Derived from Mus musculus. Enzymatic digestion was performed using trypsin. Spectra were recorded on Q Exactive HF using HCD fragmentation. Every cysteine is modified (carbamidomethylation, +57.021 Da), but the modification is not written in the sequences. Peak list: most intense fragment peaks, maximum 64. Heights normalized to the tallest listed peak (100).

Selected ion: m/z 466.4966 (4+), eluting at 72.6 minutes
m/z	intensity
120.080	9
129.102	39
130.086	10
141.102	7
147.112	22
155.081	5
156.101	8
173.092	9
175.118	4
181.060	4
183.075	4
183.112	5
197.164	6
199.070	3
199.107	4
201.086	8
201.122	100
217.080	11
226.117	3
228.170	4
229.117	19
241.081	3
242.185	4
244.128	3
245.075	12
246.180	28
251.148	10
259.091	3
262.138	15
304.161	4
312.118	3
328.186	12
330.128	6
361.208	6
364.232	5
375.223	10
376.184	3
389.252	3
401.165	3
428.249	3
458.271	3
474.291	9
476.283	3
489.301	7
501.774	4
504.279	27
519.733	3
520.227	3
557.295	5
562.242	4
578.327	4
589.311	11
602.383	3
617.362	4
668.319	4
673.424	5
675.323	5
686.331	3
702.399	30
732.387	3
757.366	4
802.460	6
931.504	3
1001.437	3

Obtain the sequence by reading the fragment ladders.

The precursor at m/z 466.4966, charge 4+, has a neutral mass of 1861.957 Da.

y-ion series, C-terminus onward, starting at 19.018 (water plus a proton):
y1 147.112: +128.094 = K
y2 246.180: +99.068 = V
y3 361.208: +115.028 = D
y4 489.301: +128.093 = K
y5 602.383: +113.082 = L/I
y6 673.424: +71.041 = A
y7 802.460: +129.036 = E
y8 931.504: +129.044 = E
The gap from the last y ion to the whole peptide (MH+) is 931.46, which corresponds to a gap of unknown composition

b ladder as read from the N-terminus, with a proton (1.007) as the base:
b2 242.185: +241.178 = perhaps K + L/I (order unknown)
b3 389.252: +147.067 = F
b4 504.279: +115.027 = D
b5 617.362: +113.083 = L/I
b6 732.387: +115.025 = D

The complement of y 931.504 lies 200.08 from b 732.387: perhaps A + E (order unknown)

Combined: [241.178 Da]FDLD[200.08 Da]EEALKDVK. These steps give only the mass of each gap. Any L could be I.

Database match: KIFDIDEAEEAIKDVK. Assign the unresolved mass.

The gap of 241.178 is KI, calculated 241.179.
The gap of 200.08 is EA, calculated 200.080.
Its calculated mass is 1861.967 Da, and the precursor gives 1861.957.

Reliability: 99%
Fragment ions: 120.080 [Imm-F] | 129.102 [y(1)-H2O] | 130.086 [y(1)-NH3] | 147.112 [y(1)] | 228.170 [y(2)-H2O] | 242.185 [b(2)] | 244.128 [b(4)-NH3^2] | 246.180 [y(2)] | 312.118 [EAE-H2O internal] | 330.128 [EAE internal] | 361.208 [y(3)] | 376.184 [IFD internal] | 389.252 [b(3)] | 401.165 [AEEA internal] | 428.249 [AIKD internal] | 476.283 [a(4)] | 489.301 [y(4)] | 501.774 [y(9)^2] | 504.279 [b(4)] | 557.295 [y(10)-H2O^2] | 602.383 [y(5)] | 617.362 [b(5)] | 673.424 [y(6)] | 732.387 [b(6)] | 802.460 [y(7)] | 931.504 [y(8)]